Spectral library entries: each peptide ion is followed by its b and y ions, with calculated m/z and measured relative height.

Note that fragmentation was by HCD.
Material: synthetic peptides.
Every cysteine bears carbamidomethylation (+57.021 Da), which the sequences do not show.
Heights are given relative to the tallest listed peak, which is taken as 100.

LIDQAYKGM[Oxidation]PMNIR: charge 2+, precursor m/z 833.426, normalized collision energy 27
227.175 28 b2
541.298 30 b5
630.339 63 y5
662.829 27 y11^2+
704.361 36 b6
720.342 82 y12^2+
776.884 27 y13^2+
834.396 100 y7
962.491 58 y8
1036.513 33 b9
1125.554 47 y9
1439.677 25 y12

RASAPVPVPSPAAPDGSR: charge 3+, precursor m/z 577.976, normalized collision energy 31
175.119 2 y1
242.137 7 b5^2+
266.130 2 y5^2+
291.672 4 b6^2+
301.648 1 y6^2+
319.172 17 y3
340.198 17 b7^2+
385.693 67 y8^2+
389.732 1 b8^2+
429.209 5 y9^2+
434.199 2 y4
477.736 15 y10^2+
483.267 2 b5
531.252 25 y5
582.336 100 b6
602.289 16 y6
673.326 12 y7
679.389 2 b7
770.379 45 y8
778.457 65 b8
857.411 13 y9
954.464 65 y10
962.542 4 b10
1053.532 1 y11
1150.585 2 y12

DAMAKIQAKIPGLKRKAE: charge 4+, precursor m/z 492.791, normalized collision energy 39
148.060 17 y1
187.071 25 b2
219.098 2 y2
316.198 2 y5^2+
318.112 4 b3
347.193 3 y3
372.740 3 y6^2+
389.149 2 b4
401.251 7 y7^2+
404.259 2 y11^3+
449.777 91 y8^2+
484.640 3 y13^3+
503.294 5 y4
506.319 8 y9^2+
527.338 11 y14^3+
551.017 14 y15^3+
570.367 5 y10^2+
594.698 5 y16^3+
605.885 11 y11^2+
630.328 2 b6
631.389 9 y5
669.914 10 y12^2+
726.456 18 y13^2+
744.473 4 y6
790.504 3 y14^2+
801.494 18 y7
826.023 3 y15^2+
898.547 100 y8
1011.631 8 y9
1139.726 2 y10
1210.763 3 y11
1338.822 1 y12

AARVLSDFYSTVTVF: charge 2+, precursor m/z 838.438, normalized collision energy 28
166.086 26 y1
265.155 50 y2
299.183 10 b3
366.202 16 y3
398.251 9 b4
430.735 9 b8^2+
511.335 27 b5
512.267 63 b9^2+
555.783 28 b10^2+
598.367 13 b6
606.306 18 b11^2+
655.841 8 b12^2+
706.364 97 b13^2+
713.394 28 b7
755.899 15 b14^2+
860.462 76 b8
1023.526 100 b9
1110.558 65 b10
1211.605 49 b11
1310.674 76 b12
1411.722 44 b13